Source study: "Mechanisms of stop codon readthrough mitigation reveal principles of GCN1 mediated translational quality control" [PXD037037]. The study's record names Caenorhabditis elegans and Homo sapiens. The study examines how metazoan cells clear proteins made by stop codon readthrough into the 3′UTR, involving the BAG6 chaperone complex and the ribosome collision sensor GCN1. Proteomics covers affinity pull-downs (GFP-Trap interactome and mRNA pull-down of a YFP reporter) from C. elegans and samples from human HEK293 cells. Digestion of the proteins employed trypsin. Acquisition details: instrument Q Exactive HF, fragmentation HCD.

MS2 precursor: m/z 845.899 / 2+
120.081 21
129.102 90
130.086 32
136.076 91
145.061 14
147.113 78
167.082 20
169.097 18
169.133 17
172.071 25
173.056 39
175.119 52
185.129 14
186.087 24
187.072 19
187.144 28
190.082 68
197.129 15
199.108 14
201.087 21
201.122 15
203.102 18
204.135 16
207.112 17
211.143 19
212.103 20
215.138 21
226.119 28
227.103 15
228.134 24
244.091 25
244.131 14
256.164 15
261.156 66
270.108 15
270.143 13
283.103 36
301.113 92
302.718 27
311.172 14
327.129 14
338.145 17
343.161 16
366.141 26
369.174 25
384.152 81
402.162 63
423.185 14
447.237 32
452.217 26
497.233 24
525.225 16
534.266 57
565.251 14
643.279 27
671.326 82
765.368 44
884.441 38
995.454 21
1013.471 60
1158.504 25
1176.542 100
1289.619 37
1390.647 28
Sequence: DGQTLYENVHSWNK
Confidence: 99%
Chemical formula: C74H107N21O25
Calculated monoisotopic mass: 1689.7747 Da
Matched intensity: 60%
Bonds covered: 11 of 13
Assignments: y1 at 147.113; y2 at 261.156; y3 at 447.237; y4 at 534.266; y5 at 671.326; y7 at 884.441; y8 at 1013.471; y9 at 1176.542; y10 at 1289.619; b2 at 173.056; b3 at 301.113; b4 at 402.162; y1-H2O at 129.102; y1-NH3 at 130.086; y2-NH3 at 244.131; b3-H2O at 283.103; b4-H2O at 384.152; b5-H2O at 497.233; a2 at 145.061; int. GQ at 186.087; int. TL-CO at 187.144; int. TL-H2O at 197.129; int. TL at 215.138; int. EN at 244.091; int. ENV at 343.161; imm(Y) at 136.076